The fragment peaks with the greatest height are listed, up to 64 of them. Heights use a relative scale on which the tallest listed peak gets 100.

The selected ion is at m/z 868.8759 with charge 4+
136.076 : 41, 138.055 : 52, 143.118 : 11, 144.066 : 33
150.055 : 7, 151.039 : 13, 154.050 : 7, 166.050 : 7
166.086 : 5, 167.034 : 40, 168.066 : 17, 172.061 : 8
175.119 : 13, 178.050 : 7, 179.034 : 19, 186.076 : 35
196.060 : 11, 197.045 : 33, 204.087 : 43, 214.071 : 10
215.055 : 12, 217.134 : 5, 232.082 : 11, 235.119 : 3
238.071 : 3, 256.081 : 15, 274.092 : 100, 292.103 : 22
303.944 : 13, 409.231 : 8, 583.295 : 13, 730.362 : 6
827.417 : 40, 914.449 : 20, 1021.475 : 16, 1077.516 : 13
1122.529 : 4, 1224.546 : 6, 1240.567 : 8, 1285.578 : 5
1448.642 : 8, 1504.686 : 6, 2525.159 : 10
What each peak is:
175.119 y(1) +R
409.231 y(3) +PH
583.295 y(5) +SS
730.362 y(6) +F
827.417 y(7) +P
914.449 y(8) +S
1077.516 y(9) +Y
1240.567 y(10) +Y
1504.686 y(12) +TY
1021.475 b(8)
1122.529 b(9) +T
1285.578 b(10) +Y
1448.642 b(11) +Y
138.055 oxonium HexNAc fragment
144.066 oxonium HexNAc fragment
168.066 oxonium HexNAc-2H2O
186.076 oxonium HexNAc-H2O
204.087 oxonium HexNAc
274.092 oxonium NeuAc-H2O
292.103 oxonium NeuAc
2525.159 Y0
235.119 internal PH
136.076 immonium Y
Peptide call: FFTREPQDTYYYSPFSSPHR and O-linked sugar of composition HexNAc1Hex1NeuAc2 (+947.323 Da), position not fixed by the fragments
Chance of being right: 90%
Neutral mass: 3471.474 Da

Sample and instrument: Source species: Equus caballus. For digestion, trypsin was used. Which instrument? Q Exactive.